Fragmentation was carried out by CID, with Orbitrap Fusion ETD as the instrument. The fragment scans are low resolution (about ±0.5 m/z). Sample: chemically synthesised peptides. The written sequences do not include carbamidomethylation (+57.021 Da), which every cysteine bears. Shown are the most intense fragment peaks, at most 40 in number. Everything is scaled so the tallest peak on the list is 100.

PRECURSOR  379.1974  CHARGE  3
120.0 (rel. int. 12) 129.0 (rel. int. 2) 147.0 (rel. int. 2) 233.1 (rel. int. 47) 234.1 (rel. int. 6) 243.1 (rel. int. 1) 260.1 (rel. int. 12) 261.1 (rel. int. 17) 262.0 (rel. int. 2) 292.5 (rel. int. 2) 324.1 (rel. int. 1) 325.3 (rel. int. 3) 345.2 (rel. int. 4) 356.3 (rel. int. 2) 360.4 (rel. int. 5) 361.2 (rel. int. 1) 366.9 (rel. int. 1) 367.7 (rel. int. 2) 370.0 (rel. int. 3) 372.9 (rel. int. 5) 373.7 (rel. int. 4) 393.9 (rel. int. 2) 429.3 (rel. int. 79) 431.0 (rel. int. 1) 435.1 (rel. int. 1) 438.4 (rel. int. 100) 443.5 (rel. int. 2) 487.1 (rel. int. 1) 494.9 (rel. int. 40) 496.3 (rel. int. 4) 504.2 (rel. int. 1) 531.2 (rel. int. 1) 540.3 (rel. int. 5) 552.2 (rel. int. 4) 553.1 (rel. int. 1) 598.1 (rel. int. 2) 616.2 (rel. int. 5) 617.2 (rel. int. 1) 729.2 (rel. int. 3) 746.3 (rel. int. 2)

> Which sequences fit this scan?
FIEGHYELK - 99%

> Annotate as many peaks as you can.
438.4: y7(2+); 233.1: a2; 494.9: y8(2+); 261.1: b2; 120.0: F immonium; 260.1: y2; 345.2: y5(2+); 552.2: y4; 373.7: y6(2+); 553.1: y4 iso1

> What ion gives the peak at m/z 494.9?
m/z 494.9 is identified as y8(2+), representing the last 8 residues (IEGHYELK), charge 2+.

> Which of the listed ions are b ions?
b2.

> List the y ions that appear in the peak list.
y2, y4, y5, y6, y7 and y8.